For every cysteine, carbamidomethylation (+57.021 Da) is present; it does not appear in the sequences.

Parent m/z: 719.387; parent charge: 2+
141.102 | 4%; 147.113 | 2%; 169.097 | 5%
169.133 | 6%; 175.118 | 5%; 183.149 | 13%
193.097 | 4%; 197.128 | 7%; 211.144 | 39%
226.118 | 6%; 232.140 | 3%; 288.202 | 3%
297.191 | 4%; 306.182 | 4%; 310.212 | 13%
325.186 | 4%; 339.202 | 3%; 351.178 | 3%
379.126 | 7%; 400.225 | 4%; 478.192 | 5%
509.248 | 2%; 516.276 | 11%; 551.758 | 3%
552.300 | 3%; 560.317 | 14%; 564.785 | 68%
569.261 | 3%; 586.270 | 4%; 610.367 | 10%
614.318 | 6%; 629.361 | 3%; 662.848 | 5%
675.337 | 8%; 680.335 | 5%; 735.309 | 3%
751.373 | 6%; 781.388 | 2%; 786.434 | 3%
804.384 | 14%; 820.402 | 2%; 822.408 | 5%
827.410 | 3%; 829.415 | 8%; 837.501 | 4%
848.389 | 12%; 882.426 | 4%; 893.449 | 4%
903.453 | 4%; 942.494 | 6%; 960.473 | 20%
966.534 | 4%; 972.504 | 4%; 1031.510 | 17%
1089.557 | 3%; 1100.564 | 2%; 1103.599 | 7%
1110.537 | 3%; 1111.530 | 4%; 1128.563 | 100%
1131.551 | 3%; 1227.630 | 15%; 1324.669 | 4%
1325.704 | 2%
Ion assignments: 175.12 [y1 +R], 560.32 [y5], 675.34 [y6 +D], 804.38 [y7 +E], 903.45 [y8 +V], 960.47 [y9 +G], 1031.51 [y10 +A], 1128.56 [y11 +P], 564.79 [y11^2], 1227.63 [y12 +V], 614.32 [y12^2], 662.85 [y13^2 +P], 211.14 [b2 +IP], 310.21 [b3 +V], 1111.53 [y11-NH3], 183.15 [a2], 141.10 [internal-PA-CO], 169.10 [internal-PA], 169.13 [internal-PV-CO], 197.13 [internal-PV], 226.12 [internal-PAG], 325.19 [internal-VPAG]
ID: IPVPAGVEDGQTVR, near certain, 99%
Chemical formula: C62H104N18O21 | Matched intensity: 68% | Cleavages seen: 10 of 13 | Source protein: DnaJ homolog subfamily A member 3, mitochondrial (DNAJA3, Q96EY1) | Order not shown by the fragments: G10-V13
Another precursor seems to contribute: HNVPDDGLPLQSQQLPQSGK, 3+, precursor 720.03. Ions: 147.11 [y1], 351.18 [b3], 516.28 [y5], 629.36 [y6], 735.31 [b7], 848.39 [b8], 972.50 [y9], 1100.56 [y10]

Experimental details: Organism: Homo sapiens. Conditions of this sample: strain: NB4; material: cells; medium: RPMI-1640; method: label-free nanoLC-MS/MS, Q Exactive, Top10 HCD. The experiment used HCD for fragmentation.